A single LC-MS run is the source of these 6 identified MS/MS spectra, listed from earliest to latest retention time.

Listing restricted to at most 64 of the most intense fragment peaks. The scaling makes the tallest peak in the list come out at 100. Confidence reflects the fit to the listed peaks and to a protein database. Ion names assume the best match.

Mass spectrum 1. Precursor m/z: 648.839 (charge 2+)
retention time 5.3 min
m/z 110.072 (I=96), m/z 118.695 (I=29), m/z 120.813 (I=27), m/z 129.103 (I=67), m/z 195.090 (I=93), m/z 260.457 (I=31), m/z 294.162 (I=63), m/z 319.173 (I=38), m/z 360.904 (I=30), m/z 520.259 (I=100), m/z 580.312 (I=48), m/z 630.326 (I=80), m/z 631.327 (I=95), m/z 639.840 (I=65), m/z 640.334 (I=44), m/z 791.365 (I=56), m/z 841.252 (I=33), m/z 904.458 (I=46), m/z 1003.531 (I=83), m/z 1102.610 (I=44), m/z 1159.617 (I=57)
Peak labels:
- 319.173: y3 +GSR
- 791.365: y7
- 904.458: y8 +L
- 1003.531: y9 +V
- 1102.610: y10 +V
- 1159.617: y11 +G
- 580.312: y11²⁺
- 195.090: b2 +HG
- 294.162: b3 +V
- 639.840: precursor-H2O²⁺
- 640.334: precursor-NH3²⁺
- 110.072: imm. H
First choice: HGVVLNKDDGSR [very strong, 99%]

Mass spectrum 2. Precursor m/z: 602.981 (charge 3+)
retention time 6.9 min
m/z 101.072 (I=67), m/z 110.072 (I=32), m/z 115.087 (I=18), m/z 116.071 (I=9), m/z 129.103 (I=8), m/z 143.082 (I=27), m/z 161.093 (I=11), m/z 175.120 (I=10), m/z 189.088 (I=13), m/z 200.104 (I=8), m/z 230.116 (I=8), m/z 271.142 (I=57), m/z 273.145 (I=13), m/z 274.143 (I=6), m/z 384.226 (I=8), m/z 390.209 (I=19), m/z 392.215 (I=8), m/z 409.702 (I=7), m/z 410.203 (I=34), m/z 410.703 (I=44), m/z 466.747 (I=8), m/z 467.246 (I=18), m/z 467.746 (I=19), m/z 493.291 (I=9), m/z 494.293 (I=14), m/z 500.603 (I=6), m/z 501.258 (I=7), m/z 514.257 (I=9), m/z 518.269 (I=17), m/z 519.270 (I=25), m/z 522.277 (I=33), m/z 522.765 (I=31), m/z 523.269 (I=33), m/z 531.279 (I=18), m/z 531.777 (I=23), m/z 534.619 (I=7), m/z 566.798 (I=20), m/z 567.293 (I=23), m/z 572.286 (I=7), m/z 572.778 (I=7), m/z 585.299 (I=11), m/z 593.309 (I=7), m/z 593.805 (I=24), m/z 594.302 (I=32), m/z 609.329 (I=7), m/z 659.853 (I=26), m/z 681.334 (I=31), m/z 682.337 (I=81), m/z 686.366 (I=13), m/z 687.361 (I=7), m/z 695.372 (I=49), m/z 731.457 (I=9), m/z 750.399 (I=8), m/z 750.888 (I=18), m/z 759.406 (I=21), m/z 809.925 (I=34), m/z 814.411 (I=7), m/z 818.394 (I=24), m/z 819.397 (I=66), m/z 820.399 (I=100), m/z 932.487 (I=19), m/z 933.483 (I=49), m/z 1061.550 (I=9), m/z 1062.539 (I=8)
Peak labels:
- 731.457: y6
- 609.329: y10²⁺
- 659.853: y11²⁺ +T
- 695.372: y12²⁺ +A
- 759.406: y13²⁺ +Q
- 809.925: y14²⁺ +T
- 189.088: b2 +ST
- 129.103: y1-H2O
- 686.366: y12-H2O²⁺
- 750.399: y13-H2O²⁺
- 750.888: y13-NH3²⁺
- 161.093: a2
- 101.072: imm. Q
First choice: STTQATDEEIKAQTRK [strong, 90%]

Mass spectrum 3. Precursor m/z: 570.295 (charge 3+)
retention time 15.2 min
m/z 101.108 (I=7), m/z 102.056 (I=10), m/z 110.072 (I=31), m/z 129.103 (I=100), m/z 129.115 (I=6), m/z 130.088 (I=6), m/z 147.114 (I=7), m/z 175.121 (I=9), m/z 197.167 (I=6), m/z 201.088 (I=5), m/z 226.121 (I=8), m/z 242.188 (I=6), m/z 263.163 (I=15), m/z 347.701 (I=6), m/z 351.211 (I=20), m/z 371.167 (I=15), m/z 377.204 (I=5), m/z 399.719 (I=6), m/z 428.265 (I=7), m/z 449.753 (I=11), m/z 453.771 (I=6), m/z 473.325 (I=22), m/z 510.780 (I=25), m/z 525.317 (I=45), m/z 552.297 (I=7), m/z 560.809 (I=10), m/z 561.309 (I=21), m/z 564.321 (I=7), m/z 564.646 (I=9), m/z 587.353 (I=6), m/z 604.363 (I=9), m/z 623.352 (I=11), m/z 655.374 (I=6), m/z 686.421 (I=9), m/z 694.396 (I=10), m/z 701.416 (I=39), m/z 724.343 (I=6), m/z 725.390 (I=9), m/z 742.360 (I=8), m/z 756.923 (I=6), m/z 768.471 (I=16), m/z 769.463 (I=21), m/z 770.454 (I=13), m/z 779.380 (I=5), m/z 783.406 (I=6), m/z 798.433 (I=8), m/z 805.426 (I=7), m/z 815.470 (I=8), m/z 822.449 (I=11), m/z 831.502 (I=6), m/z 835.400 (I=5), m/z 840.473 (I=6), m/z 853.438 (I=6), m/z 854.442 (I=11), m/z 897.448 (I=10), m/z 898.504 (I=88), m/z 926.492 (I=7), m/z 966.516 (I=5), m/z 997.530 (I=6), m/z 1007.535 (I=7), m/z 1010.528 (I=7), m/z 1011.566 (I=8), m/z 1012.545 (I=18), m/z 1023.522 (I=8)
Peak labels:
- 175.121: y1 +R
- 428.265: y4 +GVP
- 525.317: y5 +P
- 263.163: y5²⁺
- 854.442: y8 +EAE
- 742.360: b7
- 724.343: b7-H2O
- 102.056: a1
- 129.115: imm. R
First choice: EDGRVQGIEAEPGVPR [strong, 90%]

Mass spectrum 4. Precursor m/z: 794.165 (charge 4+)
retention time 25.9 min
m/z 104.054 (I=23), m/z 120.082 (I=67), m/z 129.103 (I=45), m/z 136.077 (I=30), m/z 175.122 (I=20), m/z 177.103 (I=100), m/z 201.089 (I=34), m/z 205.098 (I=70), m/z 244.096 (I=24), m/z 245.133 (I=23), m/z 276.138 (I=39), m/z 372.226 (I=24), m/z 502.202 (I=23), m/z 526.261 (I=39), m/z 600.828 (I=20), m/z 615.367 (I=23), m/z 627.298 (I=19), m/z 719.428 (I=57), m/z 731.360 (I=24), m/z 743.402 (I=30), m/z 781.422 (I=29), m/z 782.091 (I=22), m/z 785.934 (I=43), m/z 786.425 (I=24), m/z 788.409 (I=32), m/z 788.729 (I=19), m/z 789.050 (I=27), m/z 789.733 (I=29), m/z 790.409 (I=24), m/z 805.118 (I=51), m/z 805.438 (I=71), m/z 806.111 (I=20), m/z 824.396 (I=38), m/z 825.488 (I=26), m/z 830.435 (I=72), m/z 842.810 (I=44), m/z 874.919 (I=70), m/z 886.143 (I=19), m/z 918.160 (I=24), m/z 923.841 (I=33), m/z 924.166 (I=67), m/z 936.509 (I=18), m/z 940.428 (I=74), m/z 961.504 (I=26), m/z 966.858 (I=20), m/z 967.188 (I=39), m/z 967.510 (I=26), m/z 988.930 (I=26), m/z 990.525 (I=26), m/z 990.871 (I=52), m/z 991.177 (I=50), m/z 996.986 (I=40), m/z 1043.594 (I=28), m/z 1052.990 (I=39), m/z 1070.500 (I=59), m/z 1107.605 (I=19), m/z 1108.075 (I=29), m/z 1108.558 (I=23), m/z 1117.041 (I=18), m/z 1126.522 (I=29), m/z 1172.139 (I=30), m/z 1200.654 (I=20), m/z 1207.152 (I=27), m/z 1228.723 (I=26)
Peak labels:
- 372.226: y4
- 719.428: y7 +PLH
- 1228.723: y12
- 781.422: y21³⁺
- 1207.152: y22²⁺ +A
- 805.118: y22³⁺
- 842.810: y23³⁺ +L
- 923.841: y25³⁺ +NE
- 966.858: y26³⁺ +E
- 990.525: y27³⁺ +A
- 205.098: b2 +GF
- 276.138: b3 +A
- 129.103: y1-H2O
- 502.202: b5-NH3
- 177.103: a2
- 120.082: imm. F
- 967.188: y26³⁺ isotope
First choice: GFAENELAEQELSERELPKNGLPLHGPAK [strong, 90%]

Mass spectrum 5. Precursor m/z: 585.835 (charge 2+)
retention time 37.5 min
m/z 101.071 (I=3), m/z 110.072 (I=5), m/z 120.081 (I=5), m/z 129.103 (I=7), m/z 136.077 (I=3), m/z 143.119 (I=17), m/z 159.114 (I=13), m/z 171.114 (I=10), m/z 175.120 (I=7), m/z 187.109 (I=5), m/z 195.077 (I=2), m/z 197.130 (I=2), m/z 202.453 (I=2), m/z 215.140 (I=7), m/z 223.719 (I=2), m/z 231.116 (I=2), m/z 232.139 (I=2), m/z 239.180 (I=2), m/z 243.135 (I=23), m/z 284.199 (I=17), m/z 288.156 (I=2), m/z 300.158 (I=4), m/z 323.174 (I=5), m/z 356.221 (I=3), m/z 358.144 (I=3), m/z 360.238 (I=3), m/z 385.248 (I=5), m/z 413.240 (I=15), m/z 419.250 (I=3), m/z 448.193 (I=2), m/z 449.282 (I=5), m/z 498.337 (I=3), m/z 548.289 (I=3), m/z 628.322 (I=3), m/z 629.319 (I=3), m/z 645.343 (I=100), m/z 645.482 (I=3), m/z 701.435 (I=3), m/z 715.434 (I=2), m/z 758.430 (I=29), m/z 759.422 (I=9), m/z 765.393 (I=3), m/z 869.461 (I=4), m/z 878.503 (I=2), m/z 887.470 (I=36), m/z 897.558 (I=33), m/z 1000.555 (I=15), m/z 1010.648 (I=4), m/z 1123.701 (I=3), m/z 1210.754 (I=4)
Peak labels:
- 175.120: y1 +R
- 419.250: y3 +ML
- 548.289: y4 +E
- 645.343: y5 +P
- 323.174: y5²⁺
- 758.430: y6 +I
- 887.470: y7 +E
- 1000.555: y8 +L
- 171.114: b2 +GL
- 284.199: b3 +L
- 413.240: b4 +E
- 628.322: y5-NH3
- 869.461: y7-H2O
- 143.119: a2
- 385.248: a4
- 215.140: LE-CO internal
- 243.135: LE internal
- 356.221: LLE internal
- 358.144: PEM internal
First choice: GLLEIPEMLR [very strong, 99%]
Likely also present: SVTMQSLIPVLLDGRK [z=3] - b2 187.109, b3 288.156, y3 360.238, y6 701.435, y8 897.558, y9 1010.648, y11 1210.754

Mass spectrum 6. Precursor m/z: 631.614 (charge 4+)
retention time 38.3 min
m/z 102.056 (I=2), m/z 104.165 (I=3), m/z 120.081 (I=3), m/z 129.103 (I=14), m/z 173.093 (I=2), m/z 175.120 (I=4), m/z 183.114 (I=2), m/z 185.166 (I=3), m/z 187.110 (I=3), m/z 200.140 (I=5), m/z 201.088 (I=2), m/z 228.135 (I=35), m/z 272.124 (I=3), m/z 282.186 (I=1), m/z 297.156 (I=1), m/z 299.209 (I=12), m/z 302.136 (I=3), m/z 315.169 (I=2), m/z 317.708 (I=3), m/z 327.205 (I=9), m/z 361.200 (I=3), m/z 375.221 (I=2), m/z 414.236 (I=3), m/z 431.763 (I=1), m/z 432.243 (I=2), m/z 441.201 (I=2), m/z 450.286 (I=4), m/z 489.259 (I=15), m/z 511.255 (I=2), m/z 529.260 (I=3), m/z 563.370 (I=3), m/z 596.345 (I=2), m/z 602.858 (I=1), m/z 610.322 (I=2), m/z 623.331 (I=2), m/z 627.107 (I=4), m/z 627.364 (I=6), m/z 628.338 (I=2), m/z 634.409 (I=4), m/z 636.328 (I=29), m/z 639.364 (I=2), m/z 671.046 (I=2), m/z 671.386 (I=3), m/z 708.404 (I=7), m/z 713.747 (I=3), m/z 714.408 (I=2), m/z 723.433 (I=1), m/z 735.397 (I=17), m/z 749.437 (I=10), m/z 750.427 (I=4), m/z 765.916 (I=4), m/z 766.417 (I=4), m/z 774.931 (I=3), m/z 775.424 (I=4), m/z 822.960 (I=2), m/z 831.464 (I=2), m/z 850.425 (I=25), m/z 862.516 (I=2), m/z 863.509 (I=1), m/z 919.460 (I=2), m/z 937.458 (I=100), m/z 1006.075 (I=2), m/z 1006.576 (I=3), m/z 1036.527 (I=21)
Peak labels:
- 175.120: y1 +R
- 450.286: y3 +FK
- 563.370: y4 +L
- 282.186: y4²⁺
- 634.409: y5 +A
- 317.708: y5²⁺
- 749.437: y6 +D
- 375.221: y6²⁺
- 862.516: y7 +L
- 431.763: y7²⁺
- 708.404: y12²⁺
- 1006.075: y18²⁺
- 671.046: y18³⁺
- 713.747: y19³⁺ +K
- 201.088: b2 +EA
- 272.124: b3 +A
- 723.433: b7
- 774.931: b15²⁺
- 831.464: b16²⁺ +L
- 765.916: b15-H2O²⁺
- 766.417: b15-NH3²⁺
- 822.960: b16-NH3²⁺
- 102.056: a1
- 173.093: a2
- 627.107: precursor-H2O⁴⁺
- 627.364: precursor-NH3⁴⁺
- 441.201: PDLD internal
- 596.345: PLGEAK internal
- 120.081: imm. F
- 671.386: y18³⁺ isotope
- 1006.576: y18²⁺ isotope
First choice: EAAIKPLGEAKPDLDLLDALFKR [very strong, 99%]
Likely also present: GGLVSDVFGAWR [z=2] - b3 228.135, b4 327.205, y2 361.200, b5 414.236, y4 489.259, b7 628.338, y5 636.328, y6 735.397, y7 850.425, y8 937.458, y9 1036.527

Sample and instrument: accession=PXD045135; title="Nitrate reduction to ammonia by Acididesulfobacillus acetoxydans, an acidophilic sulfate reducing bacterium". The analysed material came from Acididesulfobacillus acetoxydans. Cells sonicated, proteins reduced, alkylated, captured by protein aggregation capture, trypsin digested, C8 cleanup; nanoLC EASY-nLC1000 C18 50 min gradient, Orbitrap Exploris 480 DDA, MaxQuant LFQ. The sample: strain: DSM 29876; material: cells; medium: anoxic basal medium with glycerol and yeast extract; time: mid-exponential phase; treatment: nitrate as electron acceptor (20 mM nitrate). Cleavage enzyme: trypsin. Acquisition: HCD on Orbitrap Exploris 480.